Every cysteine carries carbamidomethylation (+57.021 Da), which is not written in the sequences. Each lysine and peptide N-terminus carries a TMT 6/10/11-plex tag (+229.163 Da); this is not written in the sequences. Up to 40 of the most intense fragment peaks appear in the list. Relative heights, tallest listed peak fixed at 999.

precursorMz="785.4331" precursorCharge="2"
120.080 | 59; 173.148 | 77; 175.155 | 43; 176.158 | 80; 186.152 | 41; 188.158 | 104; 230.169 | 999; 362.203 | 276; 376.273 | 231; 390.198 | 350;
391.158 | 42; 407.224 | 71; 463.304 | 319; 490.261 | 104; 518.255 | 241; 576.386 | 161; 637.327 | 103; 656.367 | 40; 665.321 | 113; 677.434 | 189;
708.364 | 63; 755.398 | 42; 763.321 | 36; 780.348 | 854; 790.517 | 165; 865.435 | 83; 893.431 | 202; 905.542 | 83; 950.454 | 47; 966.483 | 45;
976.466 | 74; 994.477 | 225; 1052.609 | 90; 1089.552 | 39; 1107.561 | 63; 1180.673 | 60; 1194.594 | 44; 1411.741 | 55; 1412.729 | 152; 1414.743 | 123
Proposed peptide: CQFDLTLSK
Conf.: almost certain
Lower-ranked matches: none
Modifications: only the fixed ones | Elemental formula: C64[13C]8H118N14[15N]2O20S | Theoretical neutral mass: 1568.8638 Da | Mass error: -7.7 ppm | Intensity explained: 85% | Bonds covered: 8 of 8 | Measured neutral mass: 1568.852 Da | Residues whose order the peaks leave open: none
Assignments: 376.27 [y(1)], 463.30 [y(2)], 576.39 [y(3)], 677.43 [y(4)], 790.52 [y(5)], 905.54 [y(6)], 1052.61 [y(7)], 1180.67 [y(8)], 390.20 [b(1)], 518.26 [b(2)], 665.32 [b(3)], 780.35 [b(4)], 893.43 [b(5)], 994.48 [b(6)], 1107.56 [b(7)], 1194.59 [b(8)], 763.32 [b(4)-NH3], 976.47 [b(6)-H2O], 1089.55 [b(7)-H2O], 362.20 [a(1)], 490.26 [a(2)], 637.33 [a(3)], 865.44 [a(5)], 966.48 [a(6)], 391.16 [internal QFD], 120.08 [imm(F)], 230.17 [tag ion]

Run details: Enzyme: trypsin. Fragmentation used: HCD.